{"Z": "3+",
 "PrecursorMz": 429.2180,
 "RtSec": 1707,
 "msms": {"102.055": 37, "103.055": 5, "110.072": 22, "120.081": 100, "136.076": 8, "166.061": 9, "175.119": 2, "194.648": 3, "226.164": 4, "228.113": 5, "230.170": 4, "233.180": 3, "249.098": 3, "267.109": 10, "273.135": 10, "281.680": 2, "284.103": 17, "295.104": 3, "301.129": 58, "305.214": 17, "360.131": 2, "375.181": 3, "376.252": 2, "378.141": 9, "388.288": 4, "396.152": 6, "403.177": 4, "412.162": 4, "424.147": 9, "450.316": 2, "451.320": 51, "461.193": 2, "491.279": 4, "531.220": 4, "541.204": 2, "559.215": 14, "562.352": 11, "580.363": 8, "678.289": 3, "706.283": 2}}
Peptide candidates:
- YHEEFEK(+304.21) (95%)
PTMs: a TMTpro tag on K7 | Elemental formula: C53[13C]7H85N11[15N]2O18 | Theoretical neutral mass: 1284.6311 Da | Precursor mass error: +0.8 ppm | Explained intensity: 82% | Bond coverage: 4 of 6 | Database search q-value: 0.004 | Source protein: LIM and SH3 domain protein 1 (LASP1, Q14847) | Position in protein: 122-128 | Species: Homo sapiens | Measured neutral mass: 1284.632 Da | Order not fixed by the main ion series: Y1-H2
Matched peaks:
102.055,immonium E
110.072,immonium H
120.081,immonium F
136.076,immonium Y
226.164,y1++
249.098,int HE-H2O
267.109,int HE
273.135,a2
281.680,y2-H2O++
301.129,b2
305.214,cleaved tag
378.141,int HEE-H2O
396.152,int HEE
412.162,b3-H2O
451.320,y1
531.220,a4
541.204,b4-H2O
559.215,b4
562.352,y2-H2O
580.363,y2
678.289,a5
706.283,b5

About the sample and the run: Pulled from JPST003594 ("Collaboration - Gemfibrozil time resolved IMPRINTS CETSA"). The sample was taken from Homo sapiens. Experimental condition: strain: PC3; fraction: 18. The digestion used trypsin. Instrument = Q Exactive; fragmentation = HCD.